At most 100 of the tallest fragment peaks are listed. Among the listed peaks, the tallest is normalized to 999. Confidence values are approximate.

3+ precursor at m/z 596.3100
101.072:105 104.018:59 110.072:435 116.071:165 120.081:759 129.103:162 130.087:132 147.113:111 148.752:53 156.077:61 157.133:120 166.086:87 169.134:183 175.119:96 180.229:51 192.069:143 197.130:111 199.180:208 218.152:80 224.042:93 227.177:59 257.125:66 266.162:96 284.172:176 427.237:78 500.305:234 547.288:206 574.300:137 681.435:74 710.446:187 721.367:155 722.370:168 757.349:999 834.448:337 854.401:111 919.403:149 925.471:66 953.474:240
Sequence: AAVRDEDPVLFFE[+14.0157]HK
Conf.: probable
Could also be: -
Mods: methylation on E13
Monoisotopic mass: 1785.9050 Da
Precursor mass error: +1.8 ppm
Bond coverage: 7 of 14
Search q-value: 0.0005
Protein: 2-oxoisovalerate dehydrogenase subunit beta (bfmBAB, P37941)
Organism: Bacillus subtilis
Measured neutral mass: 1785.908 Da
Order not shown by the fragments: A1-D7, F12-E13
Ions assigned: 110.07 immonium H; 120.08 immonium F; 129.10 y1-H2O; 130.09 y1-NH3; 147.11 y1; 169.13 int. PV-CO; 197.13 int. PV; 266.16 y2-H2O; 284.17 y2; 574.30 y4; 721.37 y5; 757.35 b7; 834.45 y6; 854.40 b8; 925.47 a9; 953.47 b9

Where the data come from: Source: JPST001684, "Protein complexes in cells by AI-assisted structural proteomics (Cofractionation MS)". The sample under study is from Bacillus subtilis subsp. subtilis str. 168. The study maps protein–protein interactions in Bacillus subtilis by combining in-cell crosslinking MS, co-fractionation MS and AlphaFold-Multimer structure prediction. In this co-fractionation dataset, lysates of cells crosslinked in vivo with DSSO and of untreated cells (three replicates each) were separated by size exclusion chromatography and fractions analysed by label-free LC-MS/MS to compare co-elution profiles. Experimental condition: strain: 168. The protease used was trypsin. MS instrument: Q Exactive.